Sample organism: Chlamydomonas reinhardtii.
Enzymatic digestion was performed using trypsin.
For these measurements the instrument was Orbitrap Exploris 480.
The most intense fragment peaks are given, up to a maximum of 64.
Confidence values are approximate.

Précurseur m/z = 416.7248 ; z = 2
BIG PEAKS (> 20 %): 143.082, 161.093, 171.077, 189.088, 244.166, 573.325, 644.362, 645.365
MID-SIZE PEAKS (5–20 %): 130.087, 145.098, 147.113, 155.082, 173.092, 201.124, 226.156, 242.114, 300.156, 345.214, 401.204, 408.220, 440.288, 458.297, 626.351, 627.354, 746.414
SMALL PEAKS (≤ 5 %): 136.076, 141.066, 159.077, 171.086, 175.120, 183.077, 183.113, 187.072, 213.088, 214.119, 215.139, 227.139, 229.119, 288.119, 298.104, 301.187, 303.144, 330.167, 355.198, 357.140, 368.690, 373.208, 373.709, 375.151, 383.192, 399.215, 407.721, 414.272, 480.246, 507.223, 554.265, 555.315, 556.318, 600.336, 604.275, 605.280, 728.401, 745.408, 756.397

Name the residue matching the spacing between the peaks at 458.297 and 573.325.
Gap: 115.028 | Match: aspartate (D) | Residue mass: 115.027

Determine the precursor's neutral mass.
831.435 Da, found by subtracting 1.00728 from the m/z and multiplying the difference by 2.

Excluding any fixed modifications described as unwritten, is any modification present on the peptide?
No modifications to list.

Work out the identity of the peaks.
- 130.09: y1-NH3
- 145.10: int. TA-CO
- 147.11: y1
- 155.08: int. TA-H2O
- 159.08: int. AD-CO
- 161.09: a2
- 171.08: b2-H2O
- 173.09: int. TA
- 187.07: int. AD
- 189.09: b2
- 201.12: int. DL-CO
- 215.14: int. LT
- 226.16: y2-H2O
- 227.14: y2-NH3
- 229.12: int. DL
- 242.11: b3-H2O
- 244.17: y2
- 288.12: int. TAD
- 300.16: int. ADL
- 330.17: int. DLT
- 345.21: y3
- 357.14: b4-H2O
- 373.21: y7^2
- 375.15: b4
- 401.20: int. TADL
- 407.72: precursor-H2O^2
- 440.29: y4-H2O
- 458.30: y4
- 555.32: y5-H2O
- 573.33: y5
- 626.35: y6-H2O
- 644.36: y6
- 745.41: y7

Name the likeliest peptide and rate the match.
STADLTPK
Estimated confidence: near certain

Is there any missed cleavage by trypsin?
No site was missed.